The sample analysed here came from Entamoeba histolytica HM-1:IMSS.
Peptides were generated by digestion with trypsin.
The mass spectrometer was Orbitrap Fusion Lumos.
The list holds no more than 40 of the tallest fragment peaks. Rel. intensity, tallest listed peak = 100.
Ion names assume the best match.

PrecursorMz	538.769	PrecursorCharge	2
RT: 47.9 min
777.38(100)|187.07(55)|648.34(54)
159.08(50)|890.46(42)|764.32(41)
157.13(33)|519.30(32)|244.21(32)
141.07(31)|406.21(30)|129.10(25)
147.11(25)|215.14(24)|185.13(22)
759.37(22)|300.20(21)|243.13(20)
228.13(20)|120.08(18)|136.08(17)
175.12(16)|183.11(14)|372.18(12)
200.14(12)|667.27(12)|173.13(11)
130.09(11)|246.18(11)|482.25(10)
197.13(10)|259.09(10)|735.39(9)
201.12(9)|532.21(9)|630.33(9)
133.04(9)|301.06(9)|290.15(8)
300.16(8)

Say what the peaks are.
147.11,y1 +K
246.18,y2 +V
406.21,y3 +C[Carbamidomethyl]
519.30,y4 +L
648.34,y5 +E
777.38,y6 +E
890.46,y7 +I
187.07,b2 +GE
300.16,b3 +I
129.10,y1-H2O
130.09,y1-NH3
630.33,y5-H2O
759.37,y6-H2O
159.08,a2
215.14,int. EI-CO
243.13,int. EI
259.09,int. EE
372.18,int. EIE
532.21,int. EELC[Carbamidomethyl]
133.04,imm(C(cam))

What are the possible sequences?
GEIEELC[Carbamidomethyl]VK
Reliability: 99%

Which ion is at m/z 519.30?
The annotation at m/z 519.30 is y4, which stands for the last 4 residues (LCVK), charge 1+.

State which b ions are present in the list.
b2 and b3.

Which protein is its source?
WD domain containing protein (EHI_103410, A0A8U0WQ03), residues 374 to 382.